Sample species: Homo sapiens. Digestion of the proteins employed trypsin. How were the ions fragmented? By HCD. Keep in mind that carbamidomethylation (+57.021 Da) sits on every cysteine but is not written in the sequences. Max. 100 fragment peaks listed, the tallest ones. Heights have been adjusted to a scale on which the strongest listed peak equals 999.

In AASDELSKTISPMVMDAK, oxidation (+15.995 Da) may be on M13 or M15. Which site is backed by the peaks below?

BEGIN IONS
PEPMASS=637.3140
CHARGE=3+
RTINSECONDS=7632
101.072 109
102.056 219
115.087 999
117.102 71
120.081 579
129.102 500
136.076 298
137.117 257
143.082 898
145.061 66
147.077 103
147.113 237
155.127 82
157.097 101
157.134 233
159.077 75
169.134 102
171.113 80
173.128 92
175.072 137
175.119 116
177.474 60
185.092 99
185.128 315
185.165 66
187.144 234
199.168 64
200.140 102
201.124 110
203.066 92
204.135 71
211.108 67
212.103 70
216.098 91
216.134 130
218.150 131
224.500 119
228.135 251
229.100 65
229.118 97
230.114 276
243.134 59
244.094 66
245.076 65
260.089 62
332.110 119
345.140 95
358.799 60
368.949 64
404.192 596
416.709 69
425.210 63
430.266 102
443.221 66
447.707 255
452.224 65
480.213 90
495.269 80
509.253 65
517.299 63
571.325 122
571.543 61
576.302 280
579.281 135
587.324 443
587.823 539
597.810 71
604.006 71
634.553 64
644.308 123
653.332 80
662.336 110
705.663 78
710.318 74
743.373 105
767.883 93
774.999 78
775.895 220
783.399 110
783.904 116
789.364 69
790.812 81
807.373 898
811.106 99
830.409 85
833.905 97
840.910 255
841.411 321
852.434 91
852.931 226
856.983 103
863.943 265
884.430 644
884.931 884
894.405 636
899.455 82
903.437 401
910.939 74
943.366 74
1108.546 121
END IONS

The residue carrying it is M15: AASDELSKTISPMVM(ox)DAK. The site that agrees with y4 at 480.213 and y5 at 579.281 is M15 and not M13.

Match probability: 99%
Fragment matches:
  102.056 imm E
  115.087 a2
  129.102 y1-H2O
  143.082 b2
  147.113 y1
  157.097 SP-CO internal
  159.077 AS internal
  175.072 SD-CO internal
  185.092 SP internal
  200.140 y2-H2O
  201.124 y2-NH3
  203.066 SD internal
  212.103 b3-H2O
  216.134 SK internal
  218.150 y2
  229.100 PM internal
  230.114 b3
  243.134 EL internal
  245.076 DE internal
  332.110 SDE internal
  345.140 b4
  404.192 y7^2+
  430.266 LSKT internal
  443.221 b9-H2O^2+
  447.707 y8^2+
  452.224 b9^2+
  480.213 y4
  579.281 y5
  653.332 y12-H2O^2+
  662.336 y12^2+
  710.318 y6
  743.373 y7-CH4SO
  783.399 y14^2+
  783.904 y14^2+ 13C
  789.364 y7-H2O
  807.373 y7
  830.409 y8-CH4SO
  840.910 y15^2+
  841.411 y15^2+ 13C
  852.434 y16-CH4SO^2+
  884.430 y16^2+
  884.931 y16^2+ 13C
  894.405 y8
  903.437 b9
  910.939 y17-H2O^2+
  1108.546 y10